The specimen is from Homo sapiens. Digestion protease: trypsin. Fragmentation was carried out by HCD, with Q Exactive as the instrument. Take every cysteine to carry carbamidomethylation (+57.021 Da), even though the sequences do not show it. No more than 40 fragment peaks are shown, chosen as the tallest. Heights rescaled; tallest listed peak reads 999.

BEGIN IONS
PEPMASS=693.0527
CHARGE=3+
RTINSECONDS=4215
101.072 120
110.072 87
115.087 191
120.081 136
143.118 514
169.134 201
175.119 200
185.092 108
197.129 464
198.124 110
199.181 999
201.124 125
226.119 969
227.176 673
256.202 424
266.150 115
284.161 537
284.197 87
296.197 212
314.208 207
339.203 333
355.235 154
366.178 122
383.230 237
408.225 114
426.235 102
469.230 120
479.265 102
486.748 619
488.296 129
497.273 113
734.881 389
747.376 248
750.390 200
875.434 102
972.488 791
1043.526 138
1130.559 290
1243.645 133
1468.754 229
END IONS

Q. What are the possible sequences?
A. LLSPVVPQISAPQSNK(+114.04)ER (0.99)

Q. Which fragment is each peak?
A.
- 199.181: a2
- 226.119: internal PQ
- 972.488: y7
- 227.176: b2
- 486.748: y7 2+
- 284.161: internal SPV
- 197.129: internal PV
- 734.881: y12 2+
- 339.203: internal PQI
- 1130.559: y9
- 747.376: y5
- 383.230: internal SPVV
- 1468.754: y12
- 296.197: b3-H2O
- 314.208: b3
- 169.134: internal PV-CO
- 175.119: y1
- 1043.526: y8
- 1243.645: y10
- 201.124: internal LS
- 101.072: Imm-Q
- 266.150: internal SPV-H2O
- 497.273: internal PQISA
- 198.124: internal PQ-CO
- 185.092: internal SP
- 426.235: internal PQIS
- 875.434: y6

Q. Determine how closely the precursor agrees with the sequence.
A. m/z (calc) = 693.0515; error = +1.7 ppm.